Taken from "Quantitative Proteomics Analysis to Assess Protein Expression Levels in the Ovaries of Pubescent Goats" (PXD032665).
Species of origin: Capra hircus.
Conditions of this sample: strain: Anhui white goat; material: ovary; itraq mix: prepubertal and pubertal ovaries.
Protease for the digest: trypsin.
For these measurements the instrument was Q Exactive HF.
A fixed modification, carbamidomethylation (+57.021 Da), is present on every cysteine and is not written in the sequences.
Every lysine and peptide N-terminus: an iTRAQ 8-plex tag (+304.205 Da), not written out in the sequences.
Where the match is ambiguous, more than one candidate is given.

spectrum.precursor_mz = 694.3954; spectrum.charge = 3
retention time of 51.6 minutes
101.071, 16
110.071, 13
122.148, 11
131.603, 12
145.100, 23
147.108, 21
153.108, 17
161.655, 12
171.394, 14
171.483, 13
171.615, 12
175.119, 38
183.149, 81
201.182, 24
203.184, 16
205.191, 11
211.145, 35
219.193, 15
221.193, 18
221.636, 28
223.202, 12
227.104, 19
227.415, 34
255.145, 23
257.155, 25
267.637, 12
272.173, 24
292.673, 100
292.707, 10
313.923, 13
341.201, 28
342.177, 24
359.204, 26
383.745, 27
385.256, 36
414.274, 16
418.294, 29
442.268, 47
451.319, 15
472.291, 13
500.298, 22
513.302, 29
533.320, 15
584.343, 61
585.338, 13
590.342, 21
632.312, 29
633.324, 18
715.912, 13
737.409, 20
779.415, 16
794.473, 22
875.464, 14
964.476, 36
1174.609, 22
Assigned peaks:
y1 +R 175.119
y2 +P 272.173
y3 +I 385.256
y8 964.476
y10 +PI 1174.609
b1 +H 442.268
b1++ 221.636
b2 +A 513.302
b2++ 257.155
b3 +A 584.343
b3++ 292.673
b4++ +P 341.201
b5 +I 794.473
y2-NH3 255.145
a1 414.274
internal PI-CO 183.149
internal PI 211.145
H immonium 110.071
Candidate: HAAPILPITEFSDIPR (99%)
Formula: C89[13C]7H153N24[15N]O26
Bond coverage: 10 of 15
Species: Capra hircus
Observed mass: 2080.164 Da